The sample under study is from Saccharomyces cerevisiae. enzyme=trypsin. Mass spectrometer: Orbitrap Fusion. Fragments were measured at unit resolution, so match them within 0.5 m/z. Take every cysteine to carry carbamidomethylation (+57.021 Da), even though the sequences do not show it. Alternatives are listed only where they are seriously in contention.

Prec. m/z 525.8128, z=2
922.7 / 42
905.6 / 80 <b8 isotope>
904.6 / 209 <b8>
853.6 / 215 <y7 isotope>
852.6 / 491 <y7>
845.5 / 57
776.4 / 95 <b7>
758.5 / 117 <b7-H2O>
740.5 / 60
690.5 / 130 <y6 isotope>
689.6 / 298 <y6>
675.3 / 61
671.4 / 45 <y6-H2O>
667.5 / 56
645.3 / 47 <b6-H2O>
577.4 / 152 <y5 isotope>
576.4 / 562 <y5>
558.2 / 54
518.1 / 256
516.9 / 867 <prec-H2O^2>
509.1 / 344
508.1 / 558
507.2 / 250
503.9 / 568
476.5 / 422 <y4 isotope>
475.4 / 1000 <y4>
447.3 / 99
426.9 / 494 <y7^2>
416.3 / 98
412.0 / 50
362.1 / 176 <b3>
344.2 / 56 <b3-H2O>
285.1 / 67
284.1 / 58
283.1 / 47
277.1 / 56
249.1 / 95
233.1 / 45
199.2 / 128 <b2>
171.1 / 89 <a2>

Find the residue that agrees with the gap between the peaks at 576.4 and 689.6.
The peaks are 113.2 apart, matching leucine or isoleucine (L/I) with residue mass 113.1.

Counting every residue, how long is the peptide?
Length: 9 residues.

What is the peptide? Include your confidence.
TPYLTSLKK
Est. probability: 99%
Runners-up: none in contention

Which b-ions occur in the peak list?
b2, b3, b7 and b8.

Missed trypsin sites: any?
Missed after K8; count 1.

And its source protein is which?
SWI/SNF chromatin-remodeling complex subunit SWI1 (SWI1, P09547), residues 882 to 890.